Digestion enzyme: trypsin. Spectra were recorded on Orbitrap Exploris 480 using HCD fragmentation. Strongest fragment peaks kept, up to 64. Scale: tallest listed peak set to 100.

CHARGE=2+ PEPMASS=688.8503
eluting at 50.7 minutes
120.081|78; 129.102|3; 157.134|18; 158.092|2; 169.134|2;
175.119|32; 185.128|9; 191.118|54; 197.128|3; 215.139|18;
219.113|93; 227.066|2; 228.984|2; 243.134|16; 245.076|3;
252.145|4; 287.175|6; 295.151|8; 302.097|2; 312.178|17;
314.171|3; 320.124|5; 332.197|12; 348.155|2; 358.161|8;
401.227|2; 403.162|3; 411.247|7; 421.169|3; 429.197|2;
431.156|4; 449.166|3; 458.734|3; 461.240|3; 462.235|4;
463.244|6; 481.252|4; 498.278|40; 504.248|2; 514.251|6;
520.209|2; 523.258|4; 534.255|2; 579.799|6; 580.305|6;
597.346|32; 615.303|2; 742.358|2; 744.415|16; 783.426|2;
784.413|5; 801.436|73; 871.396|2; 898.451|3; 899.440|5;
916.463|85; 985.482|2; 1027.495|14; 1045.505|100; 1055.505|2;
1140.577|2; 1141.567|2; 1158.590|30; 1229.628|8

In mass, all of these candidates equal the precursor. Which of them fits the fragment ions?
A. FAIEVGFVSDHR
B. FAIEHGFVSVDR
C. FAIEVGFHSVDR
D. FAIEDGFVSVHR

Best fit: D
b and y ion matches: 12 for A, 11 for B, 11 for C and 17 for D.

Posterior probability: 99%
Peak assignments: imm. F (120.08) | int AI-CO (157.13) | y1-NH3 (158.09) | y1 (175.12) | int AI (185.13) | a2 (191.12) | int IE-CO (215.14) | b2 (219.11) | int ED-H2O (227.07) | int IE (243.13) | int ED (245.08) | y2-NH3 (295.15) | int EDG (302.10) | y2 (312.18) | int AIE (314.17) | int DGF (320.12) | b3 (332.20) | int IED (358.16) | y3 (411.25) | int AIED (429.20) | int EDGF (449.17) | y8(2+) (458.73) | b4 (461.24) | y4-NH3 (481.25) | y4 (498.28) | y9-H2O(2+) (514.25) | y9(2+) (523.26) | y10(2+) (579.80) | y10(2+) isotope (580.31) | y5 (597.35) | y6 (744.42) | y7-H2O (783.43) | y7-NH3 (784.41) | y7 (801.44) | y8-H2O (898.45) | y8-NH3 (899.44) | y8 (916.46) | y9-H2O (1027.50) | y9 (1045.51) | y10-H2O (1140.58) | y10-NH3 (1141.57) | y10 (1158.59) | y11 (1229.63)